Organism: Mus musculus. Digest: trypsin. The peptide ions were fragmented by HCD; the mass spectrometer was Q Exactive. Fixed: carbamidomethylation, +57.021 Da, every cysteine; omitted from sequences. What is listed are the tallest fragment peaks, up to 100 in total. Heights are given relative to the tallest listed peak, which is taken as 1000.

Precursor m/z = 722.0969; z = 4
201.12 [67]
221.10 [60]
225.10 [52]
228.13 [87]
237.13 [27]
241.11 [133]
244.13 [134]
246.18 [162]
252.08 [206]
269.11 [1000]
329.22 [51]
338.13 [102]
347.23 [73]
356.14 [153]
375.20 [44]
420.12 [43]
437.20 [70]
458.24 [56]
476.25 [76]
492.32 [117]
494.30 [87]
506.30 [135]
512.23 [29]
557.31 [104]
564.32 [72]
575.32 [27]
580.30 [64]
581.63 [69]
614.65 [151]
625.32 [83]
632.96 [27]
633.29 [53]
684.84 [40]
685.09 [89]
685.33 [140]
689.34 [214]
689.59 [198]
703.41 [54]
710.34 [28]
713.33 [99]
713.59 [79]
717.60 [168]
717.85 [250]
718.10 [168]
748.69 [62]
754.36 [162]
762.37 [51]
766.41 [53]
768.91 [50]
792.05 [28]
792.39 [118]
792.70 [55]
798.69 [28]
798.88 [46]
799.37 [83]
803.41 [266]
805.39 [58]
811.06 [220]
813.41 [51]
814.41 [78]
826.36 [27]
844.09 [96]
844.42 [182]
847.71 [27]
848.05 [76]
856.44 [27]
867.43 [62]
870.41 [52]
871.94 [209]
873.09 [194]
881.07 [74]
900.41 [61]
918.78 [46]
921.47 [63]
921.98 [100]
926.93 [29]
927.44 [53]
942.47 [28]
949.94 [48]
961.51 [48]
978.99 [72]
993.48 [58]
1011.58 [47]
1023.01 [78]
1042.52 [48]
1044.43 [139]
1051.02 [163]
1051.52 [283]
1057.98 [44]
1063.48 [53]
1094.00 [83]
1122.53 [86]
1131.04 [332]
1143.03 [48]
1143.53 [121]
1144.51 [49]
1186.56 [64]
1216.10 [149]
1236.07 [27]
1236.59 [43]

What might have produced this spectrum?
MHSVGICGSDVHYWEHGRIGDFVVK
Confidence: near certain, 99%

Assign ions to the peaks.
225.10 HS internal; 237.13 VH internal; 241.11 a2; 244.13 SVG internal; 246.18 y2; 269.11 b2; 338.13 b3-H2O; 356.14 b3; 420.12 CGSD internal; 437.20 b4-H2O; 492.32 y4; 512.23 b5; 564.32 y10 2+; 581.63 y14 3+; 614.65 y15 3+; 625.32 b6; 689.34 y24 4+; 689.59 y24 4+ M+1; 717.60 precursor-H2O 4+; 717.85 precursor-NH3 4+; 718.10 precursor-NH3 4+ M+1; 754.36 y19 3+; 792.05 y20 3+; 798.69 b21 3+; 803.41 y13 2+; 811.06 y21 3+; 844.09 y22 3+; 844.42 y22 3+ M+1; 847.71 b22 3+; 848.05 b22 3+ M+1; 871.94 y14 2+; 873.09 y23 3+; 918.78 y24 3+; 921.47 y15 2+; 921.98 y15 2+ M+1; 978.99 y16 2+; 1044.43 b10; 1051.02 y18 2+; 1051.52 y18 2+ M+1; 1122.53 y19-NH3 2+; 1131.04 y19 2+; 1216.10 y21 2+